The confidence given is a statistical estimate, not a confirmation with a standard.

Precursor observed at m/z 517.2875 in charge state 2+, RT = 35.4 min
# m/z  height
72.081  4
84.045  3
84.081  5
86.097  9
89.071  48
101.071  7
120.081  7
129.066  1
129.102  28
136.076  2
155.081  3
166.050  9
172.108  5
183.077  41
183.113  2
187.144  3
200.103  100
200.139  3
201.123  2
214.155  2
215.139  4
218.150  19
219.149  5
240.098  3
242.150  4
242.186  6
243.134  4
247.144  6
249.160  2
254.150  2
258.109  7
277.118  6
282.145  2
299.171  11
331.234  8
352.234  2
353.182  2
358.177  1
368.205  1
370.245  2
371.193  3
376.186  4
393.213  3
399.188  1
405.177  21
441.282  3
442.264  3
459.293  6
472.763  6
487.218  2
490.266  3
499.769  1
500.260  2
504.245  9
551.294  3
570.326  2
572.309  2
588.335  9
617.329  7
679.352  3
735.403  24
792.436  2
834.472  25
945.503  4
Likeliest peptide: AQVFEQLKA (0.99)
Monoisotopic mass: 1032.5604 Da; Precursor mass error: +0.1 ppm; Explained intensity: 74%; Bond coverage: 7 of 8; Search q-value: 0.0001; Source protein: Small ribosomal subunit protein bS16 (rpsP, P74410); Observed mass: 1032.560 Da; Residues the ladder does not order: A1-Q2
Identified fragments: imm V = 72.081, imm E-H2O = 84.045, imm K-NH3 = 84.081, imm L/I = 86.097, imm Q = 101.071, imm F = 120.081, a2 = 172.108, b2-NH3 = 183.077, b2 = 200.103, y2-H2O = 200.139, y2-NH3 = 201.123, QL-CO internal = 214.155, y2 = 218.150, VF-CO internal = 219.149, EQ-H2O internal = 240.098, QL internal = 242.150, LK internal = 242.186, VF internal = 247.144, EQ internal = 258.109, FE internal = 277.118, b3-NH3 = 282.145, b3 = 299.171, y3 = 331.234, EQL-H2O internal = 353.182, VFE-H2O internal = 358.177, y6++ = 368.205, QLK internal = 370.245, EQL internal = 371.193, VFE internal = 376.186, FEQ internal = 405.177, y4-H2O = 441.282, y4-NH3 = 442.264, y4 = 459.293, b8++ = 472.763, QVFE internal = 504.245, y5-H2O = 570.326, y5 = 588.335, y6 = 735.403, y7 = 834.472, y8-NH3 = 945.503

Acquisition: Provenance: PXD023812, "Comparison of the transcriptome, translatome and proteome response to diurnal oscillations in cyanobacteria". The sample material stems from Synechocystis sp. PCC 6803 substr. GT-I. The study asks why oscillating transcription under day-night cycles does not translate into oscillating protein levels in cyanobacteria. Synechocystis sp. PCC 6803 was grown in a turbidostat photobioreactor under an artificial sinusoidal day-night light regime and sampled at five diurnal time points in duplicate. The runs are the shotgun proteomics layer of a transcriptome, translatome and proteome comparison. Recorded for this sample: strain: PCC 6803 substrain GT-I; material: cells; medium: BG-11; setting: turbidostat photobioreactor, artificial day-night light regime, 7% CO2. Digestion was done with trypsin. Measured on Q Exactive HF (HCD).